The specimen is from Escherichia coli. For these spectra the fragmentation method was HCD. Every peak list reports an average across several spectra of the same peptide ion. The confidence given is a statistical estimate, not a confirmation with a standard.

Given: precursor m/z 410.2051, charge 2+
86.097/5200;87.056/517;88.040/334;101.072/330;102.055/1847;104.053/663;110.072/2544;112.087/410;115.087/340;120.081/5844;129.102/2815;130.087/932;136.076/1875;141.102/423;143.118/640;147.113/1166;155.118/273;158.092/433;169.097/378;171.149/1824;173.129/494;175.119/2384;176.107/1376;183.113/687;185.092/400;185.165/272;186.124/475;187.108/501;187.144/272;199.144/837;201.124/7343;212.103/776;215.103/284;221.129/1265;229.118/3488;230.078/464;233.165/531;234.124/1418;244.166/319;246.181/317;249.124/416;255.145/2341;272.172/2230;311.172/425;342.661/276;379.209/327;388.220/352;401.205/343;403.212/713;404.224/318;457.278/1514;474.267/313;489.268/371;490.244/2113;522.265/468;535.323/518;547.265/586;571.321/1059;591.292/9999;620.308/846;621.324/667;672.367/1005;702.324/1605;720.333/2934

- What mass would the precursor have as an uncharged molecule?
  Mass (neutral) 818.396 Da, computed as (m/z − 1.00728) × 2.

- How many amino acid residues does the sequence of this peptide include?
  The peptide has 7 residues.

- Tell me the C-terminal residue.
  Arginine (R)

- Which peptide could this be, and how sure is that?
  VETSMPR, very high

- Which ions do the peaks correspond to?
  102.055 (immonium E), 104.053 (immonium M), 112.087 (immonium R-NH3), 158.092 (y1-NH3), 175.119 (y1), 201.124 (a2), 229.118 (b2), 255.145 (y2-NH3), 272.172 (y2), 403.212 (y3), 490.244 (y4), 591.292 (y5), 702.324 (y6-H2O), 720.333 (y6)

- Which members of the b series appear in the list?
  b2.

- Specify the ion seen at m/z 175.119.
  m/z 175.119, ion y1, the last residue (R), charge 1+.